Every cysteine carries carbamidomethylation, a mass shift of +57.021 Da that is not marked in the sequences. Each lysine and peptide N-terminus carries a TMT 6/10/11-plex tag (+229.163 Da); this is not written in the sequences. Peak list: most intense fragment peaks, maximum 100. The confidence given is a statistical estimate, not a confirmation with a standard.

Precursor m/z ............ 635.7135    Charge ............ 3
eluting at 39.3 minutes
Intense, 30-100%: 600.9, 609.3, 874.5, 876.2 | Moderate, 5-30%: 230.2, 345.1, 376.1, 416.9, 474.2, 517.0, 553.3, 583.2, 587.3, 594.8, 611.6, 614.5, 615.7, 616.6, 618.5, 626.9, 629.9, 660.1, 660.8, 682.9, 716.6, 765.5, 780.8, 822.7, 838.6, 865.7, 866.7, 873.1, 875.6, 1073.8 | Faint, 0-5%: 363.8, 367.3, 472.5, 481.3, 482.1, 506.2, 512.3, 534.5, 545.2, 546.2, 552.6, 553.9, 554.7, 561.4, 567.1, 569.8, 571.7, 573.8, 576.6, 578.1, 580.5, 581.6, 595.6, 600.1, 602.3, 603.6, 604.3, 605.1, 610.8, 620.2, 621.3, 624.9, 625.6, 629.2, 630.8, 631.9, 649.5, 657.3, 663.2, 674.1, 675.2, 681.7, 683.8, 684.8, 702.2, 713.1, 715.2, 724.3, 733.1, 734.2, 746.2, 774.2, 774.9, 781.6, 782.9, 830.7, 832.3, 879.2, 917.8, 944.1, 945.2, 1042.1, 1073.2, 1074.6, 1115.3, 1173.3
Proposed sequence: DELSAQAEVKK [99%]
Modified residues: only the fixed ones
Formula: C75[13C]12H148N17[15N]3O26
Calculated mass: 1904.1187 Da
Explained intensity: 19%
Cleavages seen: 6 of 10
Protein's organism: Mus musculus
Order taken from the database: S4-Q6, A7-E8, V9-K10
Fragment ions:
ion	m/z
y1	376.1
y3++	416.9
b2	474.2
y5++	517.0
b3	587.3
p-H2O+++	629.9
y8++	660.1
y9++	716.6
b10++	765.5
y10++	780.8

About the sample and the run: organism=Mus musculus. The enzyme used for digestion was trypsin. The technique used to fragment the peptides was CID. MS2 resolution: low (0.5 m/z tolerance).